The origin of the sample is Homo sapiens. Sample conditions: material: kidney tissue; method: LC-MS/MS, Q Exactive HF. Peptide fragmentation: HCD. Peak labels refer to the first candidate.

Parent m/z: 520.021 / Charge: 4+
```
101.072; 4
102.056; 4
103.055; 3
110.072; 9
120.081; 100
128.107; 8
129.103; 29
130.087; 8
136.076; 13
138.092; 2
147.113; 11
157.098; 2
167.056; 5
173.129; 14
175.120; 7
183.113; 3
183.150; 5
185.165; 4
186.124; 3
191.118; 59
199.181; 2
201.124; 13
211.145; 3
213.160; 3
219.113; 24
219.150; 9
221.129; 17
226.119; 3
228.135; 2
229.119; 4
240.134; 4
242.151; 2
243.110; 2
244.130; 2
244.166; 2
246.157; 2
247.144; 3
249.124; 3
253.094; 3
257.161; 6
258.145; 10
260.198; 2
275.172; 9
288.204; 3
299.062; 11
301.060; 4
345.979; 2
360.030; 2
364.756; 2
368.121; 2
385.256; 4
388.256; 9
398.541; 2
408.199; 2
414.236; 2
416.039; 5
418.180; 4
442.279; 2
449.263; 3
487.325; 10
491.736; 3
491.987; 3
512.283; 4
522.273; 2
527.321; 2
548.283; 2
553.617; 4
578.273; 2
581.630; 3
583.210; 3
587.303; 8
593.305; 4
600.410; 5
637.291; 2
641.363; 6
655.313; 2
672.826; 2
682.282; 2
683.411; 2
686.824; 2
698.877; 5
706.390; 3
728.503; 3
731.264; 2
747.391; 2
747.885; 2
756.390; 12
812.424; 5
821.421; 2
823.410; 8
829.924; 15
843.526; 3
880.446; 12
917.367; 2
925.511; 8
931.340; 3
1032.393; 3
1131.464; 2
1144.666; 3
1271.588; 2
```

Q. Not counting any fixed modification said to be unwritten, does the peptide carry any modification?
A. No modifications to list.

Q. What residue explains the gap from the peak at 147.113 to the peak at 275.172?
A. They sit 128.059 apart, and that matches glutamine (Q) (residue mass 128.059).

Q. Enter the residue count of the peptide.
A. It contains 18 residues.

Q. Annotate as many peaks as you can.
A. 147.113 y1; 275.172 y2; 138.092 y2(2+); 388.256 y3; 487.325 y4; 244.166 y4(2+); 600.410 y5; 728.503 y6; 364.756 y6(2+); 843.526 y7; 1144.666 y10; 641.363 y11(2+); 698.877 y12(2+); 756.390 y13(2+); 829.924 y14(2+); 553.617 y14(3+); 880.446 y15(2+); 587.303 y15(3+); 219.113 b2; 129.103 y1-H2O; 130.087 y1-NH3; 257.161 y2-H2O; 258.145 y2-NH3; 747.391 y13-H2O(2+); 548.283 b5-H2O; 191.118 a2; 173.129 int. VT-CO; 183.113 int. VT-H2O; 185.165 int. IV-CO; 201.124 int. VT; 213.160 int. IV; 219.150 int. FV-CO; 221.129 int. TF-CO; 242.151 int. IQ; 244.130 int. DK; 247.144 int. FV; 249.124 int. TF; 253.094 int. DH; 368.121 int. DDH; 101.072 immonium Q; 110.072 immonium H; 120.081 immonium F

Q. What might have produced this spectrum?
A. AFVTFDDHDSVDKIVIQK 99%